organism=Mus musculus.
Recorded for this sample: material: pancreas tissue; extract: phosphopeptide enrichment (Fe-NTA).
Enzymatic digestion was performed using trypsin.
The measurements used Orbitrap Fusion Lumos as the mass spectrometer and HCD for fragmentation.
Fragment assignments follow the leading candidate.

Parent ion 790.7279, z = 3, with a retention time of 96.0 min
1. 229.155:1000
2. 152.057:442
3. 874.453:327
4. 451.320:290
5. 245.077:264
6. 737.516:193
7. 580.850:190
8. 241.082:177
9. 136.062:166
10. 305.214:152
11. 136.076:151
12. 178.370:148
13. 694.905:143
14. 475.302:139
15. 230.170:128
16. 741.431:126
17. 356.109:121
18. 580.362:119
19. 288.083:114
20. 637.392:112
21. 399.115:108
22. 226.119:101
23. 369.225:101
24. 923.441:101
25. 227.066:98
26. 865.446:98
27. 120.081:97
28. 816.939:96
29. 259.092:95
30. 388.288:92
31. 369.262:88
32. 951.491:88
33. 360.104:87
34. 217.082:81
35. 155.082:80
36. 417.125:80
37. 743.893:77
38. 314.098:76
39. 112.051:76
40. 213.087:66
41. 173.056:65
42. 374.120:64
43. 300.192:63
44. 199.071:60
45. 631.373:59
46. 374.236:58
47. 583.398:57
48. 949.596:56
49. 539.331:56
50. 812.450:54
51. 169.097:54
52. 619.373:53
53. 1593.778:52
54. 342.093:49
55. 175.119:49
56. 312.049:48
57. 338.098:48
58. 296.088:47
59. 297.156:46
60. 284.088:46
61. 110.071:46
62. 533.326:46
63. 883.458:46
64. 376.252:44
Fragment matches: 229.155 [y2]; 300.192 [y3]; 737.516 [b1]; 369.262 [b1^2]; 949.596 [b3]; 475.302 [b3^2]; 539.331 [b4^2]; 743.893 [b7^2]; 923.441 [b10^2]; 580.850 [b5-H3PO4^2]; 637.392 [b6-H3PO4^2]; 694.905 [b7-H3PO4^2]; 816.939 [b9-H3PO4^2]; 874.453 [b10-H3PO4^2]; 951.491 [b12-H3PO4^2]; 226.119 [internal-PGA]; 297.156 [internal-PGAA]; 342.093 [internal-DED-H2O]; 360.104 [internal-DED]; 305.214 [tag ion]
Sequence: [TMTpro]-K[TMTpro]PDQT[Phospho]LDEDDPGAAPL (0.99)
Formula: C87[13C]14H163N20[15N]4O38P
Monoisotopic mass: 2369.1649 Da
Precursor error: -1.3 ppm
Cleavages seen: 7 of 15
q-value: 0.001
Species: Mus musculus
Measured neutral mass: 2369.162 Da
Specificity: one end was not made by the enzyme
Residues the ladder does not order: P2-D3, T5-D7, E8-D10, P11-A13, P15-L16